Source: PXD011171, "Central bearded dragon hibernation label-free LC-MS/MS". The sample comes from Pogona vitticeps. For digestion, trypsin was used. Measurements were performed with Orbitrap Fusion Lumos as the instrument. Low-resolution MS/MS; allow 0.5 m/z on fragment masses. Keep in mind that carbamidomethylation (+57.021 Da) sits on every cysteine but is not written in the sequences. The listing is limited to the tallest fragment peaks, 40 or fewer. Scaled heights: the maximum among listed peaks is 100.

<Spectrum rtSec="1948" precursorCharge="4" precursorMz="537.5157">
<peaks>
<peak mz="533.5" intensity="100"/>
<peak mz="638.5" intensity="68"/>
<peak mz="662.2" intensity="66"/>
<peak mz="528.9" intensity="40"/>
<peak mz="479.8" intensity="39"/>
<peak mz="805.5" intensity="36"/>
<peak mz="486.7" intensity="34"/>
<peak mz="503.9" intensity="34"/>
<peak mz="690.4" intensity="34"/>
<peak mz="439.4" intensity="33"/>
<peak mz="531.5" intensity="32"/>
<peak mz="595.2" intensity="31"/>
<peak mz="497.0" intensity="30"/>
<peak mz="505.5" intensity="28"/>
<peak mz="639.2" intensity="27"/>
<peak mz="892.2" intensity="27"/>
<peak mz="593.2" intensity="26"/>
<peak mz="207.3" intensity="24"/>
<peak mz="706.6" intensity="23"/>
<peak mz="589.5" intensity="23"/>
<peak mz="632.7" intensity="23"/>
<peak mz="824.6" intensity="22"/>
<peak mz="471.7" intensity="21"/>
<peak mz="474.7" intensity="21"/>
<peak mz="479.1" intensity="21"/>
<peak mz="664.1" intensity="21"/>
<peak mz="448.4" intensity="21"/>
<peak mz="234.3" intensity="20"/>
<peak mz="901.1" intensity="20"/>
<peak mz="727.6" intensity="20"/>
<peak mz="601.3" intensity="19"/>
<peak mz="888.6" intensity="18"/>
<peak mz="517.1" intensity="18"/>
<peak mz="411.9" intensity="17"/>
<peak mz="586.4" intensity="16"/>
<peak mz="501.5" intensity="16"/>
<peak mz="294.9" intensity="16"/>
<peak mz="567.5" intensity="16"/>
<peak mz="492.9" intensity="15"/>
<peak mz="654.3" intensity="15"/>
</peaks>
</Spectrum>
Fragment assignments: [(234.3, "y2"), (505.5, "y5"), (690.4, "y7"), (805.5, "y8"), (471.7, "y9++"), (727.6, "y13++"), (824.6, "y15++"), (888.6, "y16++"), (638.5, "y17+++"), (662.2, "y18+++"), (411.9, "b7++"), (486.7, "b12+++"), (567.5, "b15+++"), (901.1, "b16++"), (601.3, "b16+++"), (892.2, "b16-H2O++"), (207.3, "a2"), (448.4, "y4 or b11+++")]
Putative IDs:
  YAHKGHKGYYHDGQGTLSK (confidence 99%)
PTMs: none | Elemental formula: C96H139N29O28 | Theoretical neutral mass: 2146.0344 Da | Explained intensity: 45% | Bonds covered: 13 of 18 | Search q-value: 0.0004 | Protein: Myelin basic protein (MBP, A0ABM5GB13) | Species: Pogona vitticeps | Precursor neutral mass: 2146.034 Da